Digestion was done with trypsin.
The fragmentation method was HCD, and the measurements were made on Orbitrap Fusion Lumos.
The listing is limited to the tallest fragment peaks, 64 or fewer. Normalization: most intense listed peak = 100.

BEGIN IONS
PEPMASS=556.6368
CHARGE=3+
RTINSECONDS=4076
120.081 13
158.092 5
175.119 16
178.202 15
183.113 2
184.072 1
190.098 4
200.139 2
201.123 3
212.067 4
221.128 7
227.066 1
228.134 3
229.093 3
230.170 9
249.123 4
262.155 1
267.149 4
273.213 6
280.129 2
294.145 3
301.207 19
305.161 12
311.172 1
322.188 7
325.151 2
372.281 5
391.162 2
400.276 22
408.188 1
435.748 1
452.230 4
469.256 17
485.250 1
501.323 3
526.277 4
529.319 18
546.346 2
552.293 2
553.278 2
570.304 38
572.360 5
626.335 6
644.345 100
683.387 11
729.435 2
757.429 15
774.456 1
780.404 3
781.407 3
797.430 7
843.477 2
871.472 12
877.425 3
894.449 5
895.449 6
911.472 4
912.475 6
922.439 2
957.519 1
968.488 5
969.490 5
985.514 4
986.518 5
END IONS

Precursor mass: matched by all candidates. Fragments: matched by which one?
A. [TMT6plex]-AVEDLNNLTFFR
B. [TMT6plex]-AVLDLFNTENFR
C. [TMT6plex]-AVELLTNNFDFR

A, [TMT6plex]-AVEDLNNLTFFR.

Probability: 99%
What each peak is: {"120.081": "F immonium", "158.092": "y1-NH3", "175.119": "y1", "200.139": "internal-LN-CO", "221.128": "internal-TF-CO", "228.134": "internal-LN", "229.093": "internal-NN", "230.170": "whole tag", "249.123": "internal-TF", "273.213": "a1", "301.207": "b1", "305.161": "y2-NH3", "322.188": "y2", "372.281": "a2", "400.276": "b2", "452.230": "y3-NH3", "469.256": "y3", "501.323": "a3", "529.319": "b3", "552.293": "y4-H2O", "553.278": "y4-NH3", "570.304": "y4", "626.335": "b4-H2O", "644.345": "b4", "683.387": "y5", "729.435": "a5", "757.429": "b5", "780.404": "y6-NH3", "797.430": "y6", "843.477": "a6", "871.472": "b6", "894.449": "y7-NH3", "911.472": "y7", "957.519": "a7", "968.488": "b7-NH3", "969.490": "b7-NH3 isotope", "985.514": "b7", "986.518": "b7 isotope"}